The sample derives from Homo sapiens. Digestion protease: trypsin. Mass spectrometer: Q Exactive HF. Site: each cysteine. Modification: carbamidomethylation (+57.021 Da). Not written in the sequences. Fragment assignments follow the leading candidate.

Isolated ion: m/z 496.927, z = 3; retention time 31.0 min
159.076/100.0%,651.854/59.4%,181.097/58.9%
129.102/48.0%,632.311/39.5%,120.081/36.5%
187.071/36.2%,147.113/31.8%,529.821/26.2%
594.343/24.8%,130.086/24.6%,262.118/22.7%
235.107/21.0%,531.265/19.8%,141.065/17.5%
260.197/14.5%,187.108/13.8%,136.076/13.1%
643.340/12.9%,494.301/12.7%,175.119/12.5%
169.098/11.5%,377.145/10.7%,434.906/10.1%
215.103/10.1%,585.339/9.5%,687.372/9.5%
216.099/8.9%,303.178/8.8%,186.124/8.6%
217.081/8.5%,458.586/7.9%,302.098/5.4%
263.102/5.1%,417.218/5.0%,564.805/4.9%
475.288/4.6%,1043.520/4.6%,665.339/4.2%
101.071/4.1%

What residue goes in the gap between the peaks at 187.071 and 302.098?
gap=115.027; residue=aspartate (D); residue mass=115.027

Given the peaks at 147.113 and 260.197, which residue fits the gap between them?
Between the peaks lies a gap of 113.084, matching leucine or isoleucine (L/I), for which the residue mass is 113.084.

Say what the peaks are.
147.113 is y1 +K, 260.197 is y2 +L, 475.288 is y4 +SQ, 494.301 is y8++, 529.821 is y9++ +A, 594.343 is y10++ +E, 651.854 is y11++ +D, 434.906 is y11+++, 687.372 is y12++ +A, 458.586 is y12+++, 187.071 is b2 +DA, 302.098 is b3 +D, 129.102 is y1-H2O, 130.086 is y1-NH3, 585.339 is y10-H2O++, 643.340 is y11-NH3++, 159.076 is a2, 216.099 is internal SQ, 217.081 is internal ES, 101.071 is imm(Q)

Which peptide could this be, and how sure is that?
DADEAKRVESQLK
Estimated confidence: very high, 99%